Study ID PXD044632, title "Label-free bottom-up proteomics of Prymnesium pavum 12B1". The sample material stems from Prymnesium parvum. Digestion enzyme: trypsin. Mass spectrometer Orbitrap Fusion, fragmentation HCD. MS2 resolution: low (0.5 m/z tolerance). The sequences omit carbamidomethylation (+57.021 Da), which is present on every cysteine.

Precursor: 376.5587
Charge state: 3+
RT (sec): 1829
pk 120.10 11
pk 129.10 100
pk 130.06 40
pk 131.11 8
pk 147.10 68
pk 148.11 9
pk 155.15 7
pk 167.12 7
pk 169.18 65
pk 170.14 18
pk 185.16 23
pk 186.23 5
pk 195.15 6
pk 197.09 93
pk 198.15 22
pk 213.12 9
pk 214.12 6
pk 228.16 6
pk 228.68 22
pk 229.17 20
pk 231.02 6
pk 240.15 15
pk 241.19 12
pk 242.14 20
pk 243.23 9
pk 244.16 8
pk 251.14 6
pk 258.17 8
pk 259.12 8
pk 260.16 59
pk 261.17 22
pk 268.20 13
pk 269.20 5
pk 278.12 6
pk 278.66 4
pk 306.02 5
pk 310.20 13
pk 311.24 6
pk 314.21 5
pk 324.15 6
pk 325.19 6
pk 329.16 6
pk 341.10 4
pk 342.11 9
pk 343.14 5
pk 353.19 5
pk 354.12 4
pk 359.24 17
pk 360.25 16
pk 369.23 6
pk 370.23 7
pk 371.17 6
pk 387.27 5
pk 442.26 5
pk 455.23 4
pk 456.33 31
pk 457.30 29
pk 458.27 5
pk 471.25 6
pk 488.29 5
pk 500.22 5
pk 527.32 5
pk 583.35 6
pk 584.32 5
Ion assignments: y1-H2O = 129.10, y1 = 147.10, y4(2+) = 228.68, b2 = 242.14, y2 = 260.16, b3-H2O = 353.19, y3 = 359.24, y4 = 456.33, b4 = 500.22, y5 = 527.32
Ranking:
- LKEETAPVIK (99%)
Modified residues: none; Matched intensity: 34%; Bond coverage: 7 of 9